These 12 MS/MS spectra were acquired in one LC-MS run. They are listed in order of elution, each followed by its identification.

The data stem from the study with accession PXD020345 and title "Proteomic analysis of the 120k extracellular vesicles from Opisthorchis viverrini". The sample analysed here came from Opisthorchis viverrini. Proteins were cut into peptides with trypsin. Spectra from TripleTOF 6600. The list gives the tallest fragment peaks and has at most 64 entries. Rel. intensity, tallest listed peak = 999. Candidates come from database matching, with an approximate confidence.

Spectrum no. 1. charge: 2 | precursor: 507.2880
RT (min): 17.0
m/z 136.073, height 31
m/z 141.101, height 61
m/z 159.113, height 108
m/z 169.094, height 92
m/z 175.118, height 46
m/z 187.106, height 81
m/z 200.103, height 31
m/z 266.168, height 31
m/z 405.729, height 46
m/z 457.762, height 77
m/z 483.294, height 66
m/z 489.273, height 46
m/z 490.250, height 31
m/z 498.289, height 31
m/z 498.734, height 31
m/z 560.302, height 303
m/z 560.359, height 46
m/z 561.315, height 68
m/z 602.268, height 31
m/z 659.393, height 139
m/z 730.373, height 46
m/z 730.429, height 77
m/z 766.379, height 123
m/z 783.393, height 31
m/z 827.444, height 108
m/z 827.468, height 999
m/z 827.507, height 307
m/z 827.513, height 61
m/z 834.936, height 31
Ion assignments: a2 (159.113) | b2-H2O (169.094) | y1 (175.118) | b2 (187.106) | y8-NH3++ (405.729) | y9++ (457.762) | y4 (489.273) | p-H2O++ (498.289) | y5 (560.302) | y5 isotope (561.315) | y6 (659.393) | y7 (730.429) | y8 (827.468)
Candidate: VSPAVANSIR
Chance of being right: 0.99
Formula: C43H76N14O14 | Residues the ladder does not order: N7-I9

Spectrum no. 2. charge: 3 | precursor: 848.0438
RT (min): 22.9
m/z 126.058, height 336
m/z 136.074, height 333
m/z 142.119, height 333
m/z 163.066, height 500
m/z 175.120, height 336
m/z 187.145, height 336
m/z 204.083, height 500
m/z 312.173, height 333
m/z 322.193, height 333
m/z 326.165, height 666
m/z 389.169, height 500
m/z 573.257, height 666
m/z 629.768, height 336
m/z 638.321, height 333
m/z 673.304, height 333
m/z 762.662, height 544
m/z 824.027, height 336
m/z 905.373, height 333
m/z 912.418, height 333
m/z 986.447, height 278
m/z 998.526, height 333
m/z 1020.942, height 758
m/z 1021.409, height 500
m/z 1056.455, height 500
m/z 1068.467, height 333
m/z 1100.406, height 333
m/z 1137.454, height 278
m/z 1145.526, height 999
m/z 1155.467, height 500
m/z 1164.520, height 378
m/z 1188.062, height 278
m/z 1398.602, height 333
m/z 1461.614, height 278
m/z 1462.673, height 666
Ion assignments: immonium Y (136.074) | y1 (175.120) | a2 (187.145) | y2 (312.173) | b3-H2O (326.165) | TESA internal (389.169) | y9++ (573.257) | y15++ (912.418) | y17++ (1020.942) | y18++ (1056.455) | b11 (1137.454) | y9 (1145.526) | y20-H2O++ (1155.467) | y20++ (1164.520) | y12 (1462.673)
Candidate: LTESAGC(cam)IM(ox)TGM(ox)LPDC(cam)YAQVHR
Chance of being right: 0.90
Formula: C104H168N30O36S4 | Residues the ladder does not order: L1-T2, E3-S4, G6-C7, I8-T10, M12-L13, P14-V20

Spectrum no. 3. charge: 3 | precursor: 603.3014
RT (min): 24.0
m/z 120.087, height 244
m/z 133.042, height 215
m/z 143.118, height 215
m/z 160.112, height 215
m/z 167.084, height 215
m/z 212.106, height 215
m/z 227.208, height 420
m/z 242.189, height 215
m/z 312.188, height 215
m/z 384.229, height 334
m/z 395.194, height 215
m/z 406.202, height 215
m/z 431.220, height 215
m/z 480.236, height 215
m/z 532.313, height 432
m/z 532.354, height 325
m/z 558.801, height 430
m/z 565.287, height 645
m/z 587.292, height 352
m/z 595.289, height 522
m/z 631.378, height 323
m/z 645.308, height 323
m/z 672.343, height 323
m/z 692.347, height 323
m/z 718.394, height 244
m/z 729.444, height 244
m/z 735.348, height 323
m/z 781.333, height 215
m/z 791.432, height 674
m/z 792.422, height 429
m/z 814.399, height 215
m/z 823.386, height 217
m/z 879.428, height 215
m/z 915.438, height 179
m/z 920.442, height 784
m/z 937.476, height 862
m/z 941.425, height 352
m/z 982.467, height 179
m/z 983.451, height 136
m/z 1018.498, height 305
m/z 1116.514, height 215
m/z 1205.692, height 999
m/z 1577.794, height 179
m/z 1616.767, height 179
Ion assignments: immonium C(cam) (133.042) | b2 (212.106) | b8++ (395.194) | y4 (532.313) | y9++ (558.801) | y15+++ (565.287) | y5 (692.347) | y6 (791.432) | y6 isotope (792.422) | y7 (920.442) | b11 (1116.514) | b15-NH3 (1616.767)
Candidate: NPAGQHSPVEVC(cam)PFIR
Chance of being right: 0.90
Formula: C79H122N24O23S | Residues the ladder does not order: A3-S7, P13-R16

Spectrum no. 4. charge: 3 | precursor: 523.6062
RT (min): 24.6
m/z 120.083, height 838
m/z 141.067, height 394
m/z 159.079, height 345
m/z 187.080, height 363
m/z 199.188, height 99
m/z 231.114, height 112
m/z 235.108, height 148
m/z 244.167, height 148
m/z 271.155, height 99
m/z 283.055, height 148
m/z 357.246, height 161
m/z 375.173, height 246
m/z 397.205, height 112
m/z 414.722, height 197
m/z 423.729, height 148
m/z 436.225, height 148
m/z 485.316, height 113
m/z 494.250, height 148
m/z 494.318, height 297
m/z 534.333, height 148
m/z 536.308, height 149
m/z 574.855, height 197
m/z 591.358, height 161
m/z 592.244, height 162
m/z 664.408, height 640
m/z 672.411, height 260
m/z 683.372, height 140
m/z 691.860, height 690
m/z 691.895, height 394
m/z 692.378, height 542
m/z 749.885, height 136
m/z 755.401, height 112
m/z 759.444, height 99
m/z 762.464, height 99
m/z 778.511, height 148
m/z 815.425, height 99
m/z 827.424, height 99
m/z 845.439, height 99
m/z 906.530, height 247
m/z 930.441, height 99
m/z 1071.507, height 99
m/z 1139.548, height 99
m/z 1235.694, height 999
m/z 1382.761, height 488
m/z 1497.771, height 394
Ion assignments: immonium F (120.083) | a2 (159.079) | FS internal (235.108) | y2 (244.167) | y3 (357.246) | y4 (494.318) | y6 (664.408) | y12-NH3++ (683.372) | y12++ (691.860) | y8 (906.530) | y11 (1235.694) | y12 (1382.761) | y13 (1497.771)
Candidate: ADFSNQEIAVHLPK
Chance of being right: 0.99
Formula: C70H109N19O22 | Residues the ladder does not order: S4-Q6, E7-I8, A9-V10, P13-K14

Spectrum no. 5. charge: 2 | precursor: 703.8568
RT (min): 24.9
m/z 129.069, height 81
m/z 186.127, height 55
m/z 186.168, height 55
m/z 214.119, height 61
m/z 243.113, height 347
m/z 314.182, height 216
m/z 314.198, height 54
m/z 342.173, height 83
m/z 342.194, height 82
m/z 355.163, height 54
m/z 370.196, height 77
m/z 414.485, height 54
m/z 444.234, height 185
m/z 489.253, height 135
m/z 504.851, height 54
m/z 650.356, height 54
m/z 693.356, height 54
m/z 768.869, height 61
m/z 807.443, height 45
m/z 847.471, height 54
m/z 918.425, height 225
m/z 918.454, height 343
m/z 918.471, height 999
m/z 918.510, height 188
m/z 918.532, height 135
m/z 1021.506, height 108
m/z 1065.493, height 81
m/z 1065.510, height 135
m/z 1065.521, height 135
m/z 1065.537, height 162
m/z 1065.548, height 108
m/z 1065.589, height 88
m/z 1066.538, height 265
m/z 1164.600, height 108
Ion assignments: b2 (129.069) | b3 (243.113) | a4 (314.182) | b4 (342.173) | b5 (489.253) | y6 (693.356) | y8 (918.471) | y9 (1065.537) | y10 (1164.600)
Candidate: GANVFPQAQEAFK
Chance of being right: 0.90
Formula: C64H95N17O19 | Residues the ladder does not order: G1-A2, P6-Q7, A8-K13

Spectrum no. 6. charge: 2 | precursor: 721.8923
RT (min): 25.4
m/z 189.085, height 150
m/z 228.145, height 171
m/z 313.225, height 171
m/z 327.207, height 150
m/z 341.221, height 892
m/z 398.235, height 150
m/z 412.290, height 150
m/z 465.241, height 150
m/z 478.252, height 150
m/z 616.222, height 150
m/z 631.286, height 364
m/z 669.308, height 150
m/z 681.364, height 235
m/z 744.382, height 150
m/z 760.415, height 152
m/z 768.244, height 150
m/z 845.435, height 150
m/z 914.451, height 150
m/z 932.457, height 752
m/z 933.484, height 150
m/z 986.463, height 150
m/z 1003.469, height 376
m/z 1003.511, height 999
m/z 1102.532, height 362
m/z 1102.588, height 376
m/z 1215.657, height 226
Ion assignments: ST internal (189.085) | a3 (313.225) | NLV internal (327.207) | b3 (341.221) | y5 (631.286) | y6 (744.382) | y7 (845.435) | y8-H2O (914.451) | y8 (932.457) | y9-NH3 (986.463) | y9 (1003.511) | y10 (1102.588) | y11 (1215.657)
Candidate: INLVASTIAQC(cam)PR
Chance of being right: 0.99
Formula: C61H107N19O19S | Residues the ladder does not order: I1-N2, A9-R13

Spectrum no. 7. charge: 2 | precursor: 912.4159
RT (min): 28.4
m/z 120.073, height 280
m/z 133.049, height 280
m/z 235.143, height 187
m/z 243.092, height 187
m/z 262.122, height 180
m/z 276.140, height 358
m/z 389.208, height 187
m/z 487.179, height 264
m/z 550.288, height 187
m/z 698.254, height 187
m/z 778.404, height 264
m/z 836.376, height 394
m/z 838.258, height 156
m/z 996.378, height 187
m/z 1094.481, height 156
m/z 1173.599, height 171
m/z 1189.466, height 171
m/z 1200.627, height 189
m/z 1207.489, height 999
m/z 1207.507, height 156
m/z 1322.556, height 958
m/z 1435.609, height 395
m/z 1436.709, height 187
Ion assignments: b2 (276.140) | b3 (389.208) | PNC(cam)PND internal (698.254) | y7 (836.376) | y8 (996.378) | y10-H2O (1189.466) | y10 (1207.507) | y11 (1322.556) | y12 (1435.609)
Candidate: FQLIDPNC(cam)PNDFTDK
Chance of being right: 0.90
Formula: C80H118N20O27S | Residues the ladder does not order: F1-Q2, P6-N7, P9-K15

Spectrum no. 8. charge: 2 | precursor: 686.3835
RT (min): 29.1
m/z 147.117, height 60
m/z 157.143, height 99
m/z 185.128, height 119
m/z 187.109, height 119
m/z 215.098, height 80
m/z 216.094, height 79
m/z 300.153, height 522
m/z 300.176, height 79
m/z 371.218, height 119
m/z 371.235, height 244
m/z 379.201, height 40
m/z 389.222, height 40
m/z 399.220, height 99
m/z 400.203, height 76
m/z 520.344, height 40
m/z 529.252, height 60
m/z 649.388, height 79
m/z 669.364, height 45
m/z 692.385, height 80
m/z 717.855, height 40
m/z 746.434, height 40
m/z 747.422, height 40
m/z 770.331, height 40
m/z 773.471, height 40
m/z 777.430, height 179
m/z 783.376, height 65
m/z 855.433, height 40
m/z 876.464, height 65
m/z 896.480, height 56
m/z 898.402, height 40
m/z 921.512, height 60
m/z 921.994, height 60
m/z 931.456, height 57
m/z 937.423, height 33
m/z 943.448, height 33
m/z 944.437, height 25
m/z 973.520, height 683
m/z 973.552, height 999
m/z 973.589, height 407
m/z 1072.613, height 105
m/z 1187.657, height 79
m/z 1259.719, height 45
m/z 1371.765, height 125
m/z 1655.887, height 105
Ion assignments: b2 (185.128) | b3 (300.153) | a4 (371.235) | y6++ (389.222) | b4 (399.220) | y4 (520.344) | y5 (649.388) | y6 (777.430) | y7 (876.464) | y8 (973.552) | y9 (1072.613) | y10 (1187.657) | p (1371.765)
Candidate: LADVPVQEFVVR
Chance of being right: 0.99
Formula: C63H102N16O18 | Residues the ladder does not order: L1-A2, F9-R12

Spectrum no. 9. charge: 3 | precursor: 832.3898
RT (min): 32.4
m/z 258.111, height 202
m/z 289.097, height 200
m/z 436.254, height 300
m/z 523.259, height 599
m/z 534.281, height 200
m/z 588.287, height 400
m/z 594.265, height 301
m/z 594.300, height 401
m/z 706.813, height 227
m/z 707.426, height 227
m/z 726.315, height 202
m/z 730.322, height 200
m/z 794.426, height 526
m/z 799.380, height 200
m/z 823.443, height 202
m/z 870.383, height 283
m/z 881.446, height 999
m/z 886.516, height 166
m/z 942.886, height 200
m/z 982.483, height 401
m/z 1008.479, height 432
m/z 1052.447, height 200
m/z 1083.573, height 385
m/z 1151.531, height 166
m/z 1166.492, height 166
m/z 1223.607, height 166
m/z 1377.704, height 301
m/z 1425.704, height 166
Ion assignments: y4 (523.259) | LC(cam)FL internal (534.281) | b6 (588.287) | y5 (594.300) | b7-H2O (730.322) | y7 (794.426) | y8 (881.446) | y9 (982.483) | b9 (1008.479) | y10 (1083.573)
Candidate: GAVC(cam)SLC(cam)FLSTDTTTSSIASFNR
Chance of being right: 0.90
Formula: C104H167N29O38S2 | Residues the ladder does not order: G1-L6, C7-L9, S10-T13, S17-I18, S20-R23

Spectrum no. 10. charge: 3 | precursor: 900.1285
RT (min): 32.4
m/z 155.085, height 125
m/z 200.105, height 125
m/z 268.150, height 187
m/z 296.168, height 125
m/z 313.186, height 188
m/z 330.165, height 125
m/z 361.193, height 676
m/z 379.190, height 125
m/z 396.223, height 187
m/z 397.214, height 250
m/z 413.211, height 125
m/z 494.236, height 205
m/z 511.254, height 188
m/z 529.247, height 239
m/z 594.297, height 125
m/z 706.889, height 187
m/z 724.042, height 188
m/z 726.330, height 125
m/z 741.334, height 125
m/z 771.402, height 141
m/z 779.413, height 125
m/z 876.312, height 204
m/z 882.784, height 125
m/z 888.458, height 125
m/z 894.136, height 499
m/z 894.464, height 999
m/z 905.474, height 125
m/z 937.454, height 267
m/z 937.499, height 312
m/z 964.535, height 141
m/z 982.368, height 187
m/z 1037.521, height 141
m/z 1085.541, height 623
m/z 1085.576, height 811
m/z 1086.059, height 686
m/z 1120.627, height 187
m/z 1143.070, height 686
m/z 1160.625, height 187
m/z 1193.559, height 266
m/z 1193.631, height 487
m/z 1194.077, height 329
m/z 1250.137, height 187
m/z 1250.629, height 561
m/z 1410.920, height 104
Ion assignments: b2 (200.105) | b3-NH3 (296.168) | b3 (313.186) | y5-NH3++ (330.165) | y2 (361.193) | b4-H2O (396.223) | b4-NH3 (397.214) | b5-H2O (511.254) | b5 (529.247) | y11++ (706.889) | y12++ (771.402) | p-H2O+++ (894.136) | p-NH3+++ (894.464) | y18++ (1085.576) | y19++ (1143.070) | b21-H2O++ (1160.625) | y20++ (1193.631) | y21++ (1250.137)
Candidate: QALTDPSLTETELQIERPISDWR
Chance of being right: 0.90
Formula: C117H188N32O41 | Residues the ladder does not order: Q1-A2, P6-T11, L13-D21, W22-R23

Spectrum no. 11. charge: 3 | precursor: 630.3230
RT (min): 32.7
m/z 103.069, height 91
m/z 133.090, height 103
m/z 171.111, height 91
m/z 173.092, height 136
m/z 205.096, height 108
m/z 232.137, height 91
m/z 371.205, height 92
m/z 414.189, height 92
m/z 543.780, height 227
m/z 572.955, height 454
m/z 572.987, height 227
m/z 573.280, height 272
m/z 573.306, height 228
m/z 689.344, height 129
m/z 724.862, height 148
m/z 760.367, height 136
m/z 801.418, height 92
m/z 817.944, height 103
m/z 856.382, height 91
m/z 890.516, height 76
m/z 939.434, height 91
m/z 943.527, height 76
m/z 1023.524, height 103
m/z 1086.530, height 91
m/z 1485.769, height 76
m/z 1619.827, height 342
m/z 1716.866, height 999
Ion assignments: GL internal (171.111) | b2 (173.092) | y2 (232.137) | b4 (371.205) | y10++ (543.780) | y16+++ (572.955) | y16+++ isotope (573.280) | y7 (689.344) | y15-H2O++ (801.418) | y9 (939.434) | y10 (1086.530) | y15 (1619.827) | y16 (1716.866)
Candidate: TAPTATFIFLHGLGDDGR
Chance of being right: 0.90
Formula: C85H129N23O26 | Residues the ladder does not order: T1-A2, A5-I8, L10-H11, G12-D16, G17-R18

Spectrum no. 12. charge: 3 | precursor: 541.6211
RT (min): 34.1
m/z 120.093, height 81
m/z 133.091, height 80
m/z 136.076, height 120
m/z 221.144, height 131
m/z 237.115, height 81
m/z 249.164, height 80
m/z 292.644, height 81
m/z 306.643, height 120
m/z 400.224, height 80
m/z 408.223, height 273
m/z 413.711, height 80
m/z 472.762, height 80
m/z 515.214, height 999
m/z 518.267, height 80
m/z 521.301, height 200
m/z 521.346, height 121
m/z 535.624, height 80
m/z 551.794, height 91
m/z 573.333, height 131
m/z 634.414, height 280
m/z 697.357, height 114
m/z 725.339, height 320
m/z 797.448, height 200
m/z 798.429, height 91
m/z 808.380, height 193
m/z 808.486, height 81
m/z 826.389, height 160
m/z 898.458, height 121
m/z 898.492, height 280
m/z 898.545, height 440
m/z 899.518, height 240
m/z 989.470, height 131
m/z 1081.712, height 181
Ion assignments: immonium Y (136.076) | b5++ (306.643) | y3 (408.223) | b7++ (413.711) | b4 (515.214) | y4 (521.301) | p-H2O+++ (535.624) | b9++ (551.794) | y5 (634.414) | a6 (697.357) | b6 (725.339) | y6 (797.448) | b7-H2O (808.380) | b7 (826.389) | y7 (898.492) | b8 (989.470)
Candidate: ERDNPLTYLLFNK
Chance of being right: 0.99
Formula: C74H115N19O22 | Residues the ladder does not order: E1-N4, F11-K13